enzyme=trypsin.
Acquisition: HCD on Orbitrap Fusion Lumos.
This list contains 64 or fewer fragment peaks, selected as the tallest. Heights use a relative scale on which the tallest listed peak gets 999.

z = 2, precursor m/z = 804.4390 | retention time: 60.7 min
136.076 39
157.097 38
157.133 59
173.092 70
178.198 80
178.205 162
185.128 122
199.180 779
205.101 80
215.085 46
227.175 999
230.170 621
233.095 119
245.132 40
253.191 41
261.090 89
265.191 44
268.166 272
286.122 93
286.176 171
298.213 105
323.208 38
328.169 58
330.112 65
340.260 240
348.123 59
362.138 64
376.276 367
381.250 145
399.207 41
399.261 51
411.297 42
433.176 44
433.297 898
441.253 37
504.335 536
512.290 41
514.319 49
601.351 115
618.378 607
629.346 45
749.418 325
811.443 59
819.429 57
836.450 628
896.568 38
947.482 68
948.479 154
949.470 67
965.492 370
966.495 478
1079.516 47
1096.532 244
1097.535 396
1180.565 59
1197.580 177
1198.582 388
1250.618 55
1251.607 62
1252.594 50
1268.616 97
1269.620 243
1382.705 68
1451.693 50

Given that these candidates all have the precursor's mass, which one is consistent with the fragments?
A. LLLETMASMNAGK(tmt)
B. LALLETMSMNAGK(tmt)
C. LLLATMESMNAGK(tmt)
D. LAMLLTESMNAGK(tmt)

C
b and y ions that find a matching peak: 9 for A, 10 for B, 13 for C and 8 for D.

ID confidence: very high
Peak assignments: 376.276 is y1 | 433.297 is y2 | 504.335 is y3 | 618.378 is y4 | 749.418 is y5 | 836.450 is y6 | 965.492 is y7 | 1096.532 is y8 | 1197.580 is y9 | 1268.616 is y10 | 227.175 is b2 | 340.260 is b3 | 411.297 is b4 | 601.351 is y4-NH3 | 819.429 is y6-NH3 | 947.482 is y7-H2O | 1250.618 is y10-H2O | 199.180 is a2 | 157.133 is internal LA-CO | 173.092 is internal AT | 185.128 is internal LA | 205.101 is internal TM-CO | 215.085 is internal TM-H2O | 233.095 is internal TM | 261.090 is internal ME | 268.166 is internal LAT-H2O | 286.176 is internal LAT | 298.213 is internal LLA | 330.112 is internal MES-H2O | 348.123 is internal MES | 362.138 is internal TME | 399.261 is internal LLAT | 433.176 is internal ATME | 230.170 is intact tag